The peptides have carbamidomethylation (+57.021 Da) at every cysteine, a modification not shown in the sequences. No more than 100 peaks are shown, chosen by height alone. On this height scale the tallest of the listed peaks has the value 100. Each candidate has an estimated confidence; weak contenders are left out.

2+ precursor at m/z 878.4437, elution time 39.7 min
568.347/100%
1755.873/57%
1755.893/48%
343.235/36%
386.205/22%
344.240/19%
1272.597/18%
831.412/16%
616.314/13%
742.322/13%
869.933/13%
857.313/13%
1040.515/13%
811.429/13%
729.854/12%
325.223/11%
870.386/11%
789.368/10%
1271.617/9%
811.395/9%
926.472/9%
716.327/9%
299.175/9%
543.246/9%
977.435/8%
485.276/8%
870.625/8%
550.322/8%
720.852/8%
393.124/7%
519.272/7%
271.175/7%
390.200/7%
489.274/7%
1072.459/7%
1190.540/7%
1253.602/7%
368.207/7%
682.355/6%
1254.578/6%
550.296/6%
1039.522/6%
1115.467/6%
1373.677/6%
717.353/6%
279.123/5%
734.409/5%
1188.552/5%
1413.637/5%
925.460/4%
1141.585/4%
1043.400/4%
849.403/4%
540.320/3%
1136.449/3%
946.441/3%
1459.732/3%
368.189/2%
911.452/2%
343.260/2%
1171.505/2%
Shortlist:
1. AAGVSVMTNNGGEPGAPVK (secure)
PTMs: none; Elemental formula: C73H122N22O26S; Theoretical neutral mass: 1754.8621 Da; Protein match: TonB-linked outer membrane protein, SusC/RagA family (SAMN05444388_11270, A0A1M5TWI7); Observed mass: 1754.873 Da; Order not shown by the fragments: A1-V4, G11-E13, P14-A16, P17-K19
Marked peaks:
271.175: a4
299.175: b4
325.223: y3-H2O
343.235: y3
368.189: b5-H2O
386.205: b5
485.276: b6
568.347: y6
616.314: b7
717.353: b8
720.852: y15-NH3++
811.429: y9
831.412: b9
869.933: precursor-NH3++
925.460: y10
1039.522: y11
1171.505: b13-NH3
1188.552: b13
1253.602: y13-H2O
1254.578: y13-NH3
1271.617: y13
1413.637: b16
1755.873: precursor

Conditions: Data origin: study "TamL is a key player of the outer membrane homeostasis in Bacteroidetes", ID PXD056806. The sample originates from Flavobacterium johnsoniae. Recorded for this sample: medium: CYE medium. The protease used was trypsin. Instrument for these spectra: timsTOF Pro.